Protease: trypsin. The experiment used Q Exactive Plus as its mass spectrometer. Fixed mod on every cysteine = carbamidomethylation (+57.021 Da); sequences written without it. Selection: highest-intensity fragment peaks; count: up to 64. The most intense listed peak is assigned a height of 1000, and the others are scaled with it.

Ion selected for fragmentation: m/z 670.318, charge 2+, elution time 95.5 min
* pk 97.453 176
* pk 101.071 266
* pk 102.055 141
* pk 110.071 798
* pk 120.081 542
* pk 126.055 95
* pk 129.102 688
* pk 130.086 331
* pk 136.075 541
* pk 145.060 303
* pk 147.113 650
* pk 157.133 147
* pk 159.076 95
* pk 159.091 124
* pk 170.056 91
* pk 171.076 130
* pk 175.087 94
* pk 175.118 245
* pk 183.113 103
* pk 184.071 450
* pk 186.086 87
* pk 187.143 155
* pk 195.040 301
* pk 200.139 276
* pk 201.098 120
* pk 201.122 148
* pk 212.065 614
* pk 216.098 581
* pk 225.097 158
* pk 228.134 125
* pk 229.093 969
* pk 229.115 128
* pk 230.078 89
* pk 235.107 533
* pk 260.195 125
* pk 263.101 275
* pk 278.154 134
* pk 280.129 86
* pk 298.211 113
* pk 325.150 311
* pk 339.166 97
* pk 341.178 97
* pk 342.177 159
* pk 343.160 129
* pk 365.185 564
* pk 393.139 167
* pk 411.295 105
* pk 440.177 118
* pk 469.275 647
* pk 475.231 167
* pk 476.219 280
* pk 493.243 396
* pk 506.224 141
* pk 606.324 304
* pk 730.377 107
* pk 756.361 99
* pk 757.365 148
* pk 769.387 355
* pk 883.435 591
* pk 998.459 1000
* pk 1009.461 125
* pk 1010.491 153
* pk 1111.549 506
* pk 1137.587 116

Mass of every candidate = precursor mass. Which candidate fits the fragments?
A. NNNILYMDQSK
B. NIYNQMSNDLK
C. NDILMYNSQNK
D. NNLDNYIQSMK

(D)

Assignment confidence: confident
Explained peaks: 147.113 [y1+ +K], 278.154 [y2+ +M], 365.185 [y3+ +S], 493.243 [y4+ +Q], 606.324 [y5+ +I], 769.387 [y6+ +Y], 883.435 [y7+ +N], 998.459 [y8+ +D], 1111.549 [y9+ +L], 229.093 [b2+ +NN], 342.177 [b3+ +L], 129.102 [y1-H2O+], 130.086 [y1-NH3+], 475.231 [y4-H2O+], 476.219 [y4-NH3+], 212.065 [b2-NH3+], 325.150 [b3-NH3+], 440.177 [b4-NH3+], 201.098 [a2+], 200.139 [int NL-CO], 216.098 [int QS], 228.134 [int NL], 230.078 [int DN], 343.160 [int NLD], 393.139 [int DNY], 506.224 [int LDNY], 101.071 [immonium Q], 136.075 [immonium Y]